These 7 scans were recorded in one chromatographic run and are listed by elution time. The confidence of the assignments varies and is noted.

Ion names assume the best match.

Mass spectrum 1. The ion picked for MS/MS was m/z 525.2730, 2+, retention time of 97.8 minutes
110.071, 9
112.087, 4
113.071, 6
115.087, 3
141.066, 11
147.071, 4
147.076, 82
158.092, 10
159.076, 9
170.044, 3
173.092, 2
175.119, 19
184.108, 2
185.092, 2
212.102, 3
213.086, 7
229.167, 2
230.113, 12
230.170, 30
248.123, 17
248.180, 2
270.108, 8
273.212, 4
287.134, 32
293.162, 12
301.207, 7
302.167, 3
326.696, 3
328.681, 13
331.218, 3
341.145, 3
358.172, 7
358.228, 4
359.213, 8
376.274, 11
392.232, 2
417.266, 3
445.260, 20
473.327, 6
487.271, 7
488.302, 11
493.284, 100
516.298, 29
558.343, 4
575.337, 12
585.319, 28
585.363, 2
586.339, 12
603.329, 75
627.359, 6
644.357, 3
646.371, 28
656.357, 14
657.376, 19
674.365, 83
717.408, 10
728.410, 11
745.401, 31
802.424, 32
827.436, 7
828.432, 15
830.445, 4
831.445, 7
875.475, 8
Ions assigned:
mz,ion
147.08,y1
248.12,y2
301.21,b1
358.23,b2
445.26,b3
516.30,b4
603.33,b5
674.37,b6
745.40,b7
802.42,b8
230.11,y2-H2O
287.13,y3-H2O
358.17,y4-H2O
585.32,b5-H2O
656.36,b6-H2O
273.21,a1
417.27,a3
488.30,a4
575.34,a5
646.37,a6
717.41,a7
141.07,internal SA-H2O
159.08,internal SA
230.17,intact tag
Proposed sequence: (tmt)-AGSASAAGTQ 0.98
Backbone bonds with an ion: 9 of 9
Residues whose order the peaks leave open: none

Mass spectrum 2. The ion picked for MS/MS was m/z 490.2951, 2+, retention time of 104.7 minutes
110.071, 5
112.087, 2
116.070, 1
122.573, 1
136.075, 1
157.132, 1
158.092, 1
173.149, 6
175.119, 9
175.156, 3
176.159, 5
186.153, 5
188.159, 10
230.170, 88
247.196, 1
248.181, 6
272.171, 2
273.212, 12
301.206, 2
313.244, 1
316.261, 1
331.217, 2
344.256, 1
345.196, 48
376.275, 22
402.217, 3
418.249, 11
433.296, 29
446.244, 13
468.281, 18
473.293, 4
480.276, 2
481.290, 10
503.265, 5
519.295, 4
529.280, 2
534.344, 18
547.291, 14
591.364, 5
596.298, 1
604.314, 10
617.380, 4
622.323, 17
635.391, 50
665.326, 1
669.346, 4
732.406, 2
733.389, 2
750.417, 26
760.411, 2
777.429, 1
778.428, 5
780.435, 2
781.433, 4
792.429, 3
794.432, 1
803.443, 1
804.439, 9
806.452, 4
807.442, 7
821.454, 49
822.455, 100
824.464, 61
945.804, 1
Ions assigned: none
Proposed sequence: unidentified

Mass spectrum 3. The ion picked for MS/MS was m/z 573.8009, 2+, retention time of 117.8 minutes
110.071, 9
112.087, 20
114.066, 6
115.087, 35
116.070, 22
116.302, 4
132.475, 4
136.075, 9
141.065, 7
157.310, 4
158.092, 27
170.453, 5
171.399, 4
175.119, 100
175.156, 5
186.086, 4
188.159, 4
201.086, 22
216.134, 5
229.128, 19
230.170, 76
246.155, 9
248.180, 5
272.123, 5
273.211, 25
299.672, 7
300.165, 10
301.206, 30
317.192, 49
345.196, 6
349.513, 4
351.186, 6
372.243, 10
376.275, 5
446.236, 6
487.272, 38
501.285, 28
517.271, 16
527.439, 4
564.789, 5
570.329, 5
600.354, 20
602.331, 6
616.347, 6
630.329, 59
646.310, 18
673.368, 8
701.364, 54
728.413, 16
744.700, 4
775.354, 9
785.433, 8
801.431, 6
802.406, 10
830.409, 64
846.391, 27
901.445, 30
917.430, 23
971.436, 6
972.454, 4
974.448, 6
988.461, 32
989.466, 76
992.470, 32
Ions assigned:
mz,ion
175.12,y1
246.16,y2
317.19,y3
446.24,y4
517.27,y5
646.31,y6
775.35,y7
846.39,y8
301.21,b1
372.24,b2
501.29,b3
630.33,b4
701.36,b5
830.41,b6
901.45,b7
158.09,y1-NH3
229.13,y2-NH3
300.17,y3-NH3
273.21,a1
602.33,a4
673.37,a5
802.41,a6
564.79,precursor-H2O 2+
201.09,internal AE
272.12,internal AEA
112.09,immonium R-NH3
230.17,intact tag
Proposed sequence: (tmt)-AAEEAEAAR 0.99
Backbone bonds with an ion: 8 of 8
Residues whose order the peaks leave open: none

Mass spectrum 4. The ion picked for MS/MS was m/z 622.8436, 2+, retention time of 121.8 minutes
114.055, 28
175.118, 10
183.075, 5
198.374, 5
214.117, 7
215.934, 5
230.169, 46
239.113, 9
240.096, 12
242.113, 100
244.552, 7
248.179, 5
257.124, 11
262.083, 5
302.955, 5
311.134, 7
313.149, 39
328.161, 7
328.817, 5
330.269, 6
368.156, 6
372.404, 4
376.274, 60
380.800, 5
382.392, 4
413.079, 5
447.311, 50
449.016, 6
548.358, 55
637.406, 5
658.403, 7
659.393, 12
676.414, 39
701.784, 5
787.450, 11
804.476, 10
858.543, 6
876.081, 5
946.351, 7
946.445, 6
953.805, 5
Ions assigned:
mz,ion
376.27,y1
447.31,y2
548.36,y3
676.41,y4
804.48,y5
114.06,b1
242.11,b2
313.15,b3
658.40,y4-H2O
659.39,y4-NH3
787.45,y5-NH3
214.12,a2
257.12,internal QQ
328.16,internal QAQ
230.17,intact tag
Proposed sequence: (ac)-AQAQQQTAK(tmt) 0.99
Backbone bonds with an ion: 8 of 8
Residues whose order the peaks leave open: none

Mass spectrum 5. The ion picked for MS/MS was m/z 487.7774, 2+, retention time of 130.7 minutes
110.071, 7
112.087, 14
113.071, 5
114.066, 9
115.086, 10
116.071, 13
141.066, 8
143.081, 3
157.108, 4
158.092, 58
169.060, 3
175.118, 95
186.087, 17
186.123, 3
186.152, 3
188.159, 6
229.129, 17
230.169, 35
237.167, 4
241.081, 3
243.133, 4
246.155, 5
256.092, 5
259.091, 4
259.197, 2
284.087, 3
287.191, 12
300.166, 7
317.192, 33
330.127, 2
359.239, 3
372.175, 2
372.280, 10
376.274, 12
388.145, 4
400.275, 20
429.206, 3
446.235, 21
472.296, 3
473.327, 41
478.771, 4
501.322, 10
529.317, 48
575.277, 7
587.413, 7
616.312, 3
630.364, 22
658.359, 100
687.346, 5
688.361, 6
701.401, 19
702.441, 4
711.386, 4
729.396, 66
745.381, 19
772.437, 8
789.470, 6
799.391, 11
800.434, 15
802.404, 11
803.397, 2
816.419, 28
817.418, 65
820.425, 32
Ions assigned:
mz,ion
175.12,y1
246.16,y2
317.19,y3
446.24,y4
575.28,y5
688.36,y6
287.19,b1
400.28,b2
529.32,b3
658.36,b4
729.40,b5
800.43,b6
157.11,y1-H2O
158.09,y1-NH3
229.13,y2-NH3
300.17,y3-NH3
429.21,y4-NH3
711.39,b5-H2O
259.20,a1
372.28,a2
501.32,a3
630.36,a4
701.40,a5
772.44,a6
478.77,precursor-H2O 2+
115.09,internal AA-CO
143.08,internal AA
241.08,internal EE-H2O
243.13,internal LE
259.09,internal EE
330.13,internal EEA
372.18,internal LEE
112.09,immonium R-NH3
230.17,intact tag
Proposed sequence: (tmt)-GLEEAAR 0.95
Backbone bonds with an ion: 6 of 6
Residues whose order the peaks leave open: none

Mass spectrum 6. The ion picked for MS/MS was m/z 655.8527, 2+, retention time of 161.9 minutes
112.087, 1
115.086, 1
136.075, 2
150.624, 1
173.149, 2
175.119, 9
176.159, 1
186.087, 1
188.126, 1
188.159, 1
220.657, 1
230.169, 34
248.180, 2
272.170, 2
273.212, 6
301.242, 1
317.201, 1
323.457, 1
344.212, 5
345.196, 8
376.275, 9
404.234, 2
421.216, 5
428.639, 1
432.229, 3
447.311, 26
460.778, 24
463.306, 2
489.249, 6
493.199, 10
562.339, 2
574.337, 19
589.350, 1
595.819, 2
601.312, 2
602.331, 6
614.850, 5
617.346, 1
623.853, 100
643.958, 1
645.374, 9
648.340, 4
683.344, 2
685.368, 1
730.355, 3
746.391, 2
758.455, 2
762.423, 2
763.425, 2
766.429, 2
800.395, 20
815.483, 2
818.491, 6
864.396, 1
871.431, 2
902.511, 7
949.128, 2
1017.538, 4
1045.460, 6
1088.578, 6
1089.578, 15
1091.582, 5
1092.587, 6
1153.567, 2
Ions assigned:
mz,ion
376.28,y1
447.31,y2
562.34,y3
345.20,b1
432.23,b2
489.25,b3
602.33,b4
864.40,b6
645.37,y4-CH4SO
758.46,y5-CH4SO
815.48,y6-CH4SO
902.51,y7-CH4SO
685.37,b5-CH4SO
800.40,b6-CH4SO
871.43,b7-CH4SO
317.20,a1
404.23,a2
574.34,a4
623.85,precursor-CH4SO 2+
230.17,intact tag
Proposed sequence: (tmt)-DSGIM(ox)DAK(tmt) 0.85
Backbone bonds with an ion: 7 of 7
Residues whose order the peaks leave open: none

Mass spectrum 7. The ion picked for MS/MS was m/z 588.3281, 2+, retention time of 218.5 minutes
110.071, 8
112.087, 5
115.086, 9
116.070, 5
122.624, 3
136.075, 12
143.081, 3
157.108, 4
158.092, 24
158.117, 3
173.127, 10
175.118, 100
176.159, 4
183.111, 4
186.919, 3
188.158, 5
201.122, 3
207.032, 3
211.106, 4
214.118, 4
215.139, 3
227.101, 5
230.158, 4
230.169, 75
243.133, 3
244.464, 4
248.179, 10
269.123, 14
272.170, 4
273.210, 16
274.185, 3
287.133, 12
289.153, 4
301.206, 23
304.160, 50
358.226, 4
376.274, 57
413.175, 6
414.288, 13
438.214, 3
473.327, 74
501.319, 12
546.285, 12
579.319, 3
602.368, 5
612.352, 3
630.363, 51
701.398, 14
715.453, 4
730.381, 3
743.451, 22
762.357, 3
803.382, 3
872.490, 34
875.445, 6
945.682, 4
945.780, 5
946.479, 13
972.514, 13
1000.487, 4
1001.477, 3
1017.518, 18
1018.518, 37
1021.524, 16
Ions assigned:
mz,ion
175.12,y1
304.16,y2
546.29,y4
762.36,y6
875.45,y7
301.21,b1
414.29,b2
501.32,b3
630.36,b4
743.45,b5
872.49,b6
157.11,y1-H2O
158.09,y1-NH3
287.13,y2-NH3
612.35,b4-H2O
273.21,a1
473.33,a3
602.37,a4
715.45,a5
579.32,precursor-H2O 2+
173.13,internal LS-CO
183.11,internal LS-H2O
201.12,internal LS
215.14,internal EL-CO
243.13,internal EL
112.09,immonium R-NH3
230.17,intact tag
Proposed sequence: (tmt)-ALSELEER 0.95
Backbone bonds with an ion: 7 of 7
Residues whose order the peaks leave open: none

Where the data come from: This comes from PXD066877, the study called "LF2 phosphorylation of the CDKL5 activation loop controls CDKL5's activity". The biological material was derived from Chlamydomonas reinhardtii. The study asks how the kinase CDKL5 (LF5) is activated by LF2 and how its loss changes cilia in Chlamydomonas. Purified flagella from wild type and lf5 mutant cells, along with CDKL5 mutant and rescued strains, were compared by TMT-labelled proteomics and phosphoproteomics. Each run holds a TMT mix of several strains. Peptides were produced with trypsin as the protease. Fragmentation method: HCD.